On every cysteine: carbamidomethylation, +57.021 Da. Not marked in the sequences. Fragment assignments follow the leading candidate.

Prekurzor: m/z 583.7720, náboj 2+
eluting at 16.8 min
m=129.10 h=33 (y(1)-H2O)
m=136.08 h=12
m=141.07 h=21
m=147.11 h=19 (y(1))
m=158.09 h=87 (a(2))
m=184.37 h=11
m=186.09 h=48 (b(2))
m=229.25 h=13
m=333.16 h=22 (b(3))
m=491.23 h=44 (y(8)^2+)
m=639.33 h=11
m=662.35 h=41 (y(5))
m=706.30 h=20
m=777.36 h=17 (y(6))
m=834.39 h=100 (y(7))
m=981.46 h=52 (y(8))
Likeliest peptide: NAFGDMNNRK
Match confidence: secure, 99%
Modifications: none
Calculated monoisotopic mass: 1165.5298 Da
Precursor mass error: -0.3 ppm
Explained intensity: 84%
Bond coverage: 5 of 9
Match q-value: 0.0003
Observed mass: 1165.529 Da
Order taken from the database: N1-A2, M6-R9

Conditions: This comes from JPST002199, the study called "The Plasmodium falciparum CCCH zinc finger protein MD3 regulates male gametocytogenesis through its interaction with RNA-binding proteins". Sample conditions: organism: Plasmodium falciparum. Digestion was done with trypsin. The spectra were recorded with HCD fragmentation.